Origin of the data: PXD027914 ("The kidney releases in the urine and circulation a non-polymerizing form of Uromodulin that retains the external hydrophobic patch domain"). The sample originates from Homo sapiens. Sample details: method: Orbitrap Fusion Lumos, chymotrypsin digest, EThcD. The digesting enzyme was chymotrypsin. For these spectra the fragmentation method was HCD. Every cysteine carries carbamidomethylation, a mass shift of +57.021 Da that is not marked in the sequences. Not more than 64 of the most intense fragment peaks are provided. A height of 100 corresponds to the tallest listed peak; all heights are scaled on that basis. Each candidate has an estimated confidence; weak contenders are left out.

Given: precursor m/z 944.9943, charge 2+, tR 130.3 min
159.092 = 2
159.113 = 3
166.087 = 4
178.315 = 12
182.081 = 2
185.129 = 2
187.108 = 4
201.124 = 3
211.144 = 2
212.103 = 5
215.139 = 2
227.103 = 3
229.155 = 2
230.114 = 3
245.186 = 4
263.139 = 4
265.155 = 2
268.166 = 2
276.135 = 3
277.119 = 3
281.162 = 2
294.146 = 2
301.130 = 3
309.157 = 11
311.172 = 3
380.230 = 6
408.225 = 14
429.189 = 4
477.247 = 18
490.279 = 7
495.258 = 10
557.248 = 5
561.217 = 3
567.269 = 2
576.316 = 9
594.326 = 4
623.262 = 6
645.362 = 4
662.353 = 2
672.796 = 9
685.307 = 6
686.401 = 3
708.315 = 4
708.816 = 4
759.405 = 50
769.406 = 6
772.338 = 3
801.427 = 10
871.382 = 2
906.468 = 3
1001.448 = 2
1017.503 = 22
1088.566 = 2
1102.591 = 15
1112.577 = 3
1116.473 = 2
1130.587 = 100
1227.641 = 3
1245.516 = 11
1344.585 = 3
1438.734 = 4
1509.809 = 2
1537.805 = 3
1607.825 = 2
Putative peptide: RVSFPVDSELPPNVSVF
Reliability: firm
Other candidates: none
Theoretical neutral mass: 1887.9731 Da
Error: +0.5 ppm
Bond coverage: 10 of 16
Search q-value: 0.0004
Measured neutral mass: 1887.974 Da
Ion assignments:
| m/z | ion |
|---|---|
| 159.113 | int VS-CO |
| 166.087 | y1 |
| 187.108 | int VS |
| 211.144 | int LP |
| 212.103 | int PN |
| 265.155 | y2 |
| 309.157 | int PPN |
| 311.172 | int PNV |
| 408.225 | int PPNV |
| 490.279 | b4 |
| 495.258 | int PPNVS |
| 594.326 | int PPNVSV |
| 662.353 | y6 |
| 686.401 | b6 |
| 759.405 | y7 |
| 769.406 | b14^2+ |
| 801.427 | b7 |
| 1017.503 | b9 |
| 1088.566 | y10 |
| 1102.591 | a10 |
| 1112.577 | b10-H2O |
| 1130.587 | b10 |
| 1227.641 | b11 |
| 1438.734 | b13 |
| 1509.809 | a14 |
| 1537.805 | b14 |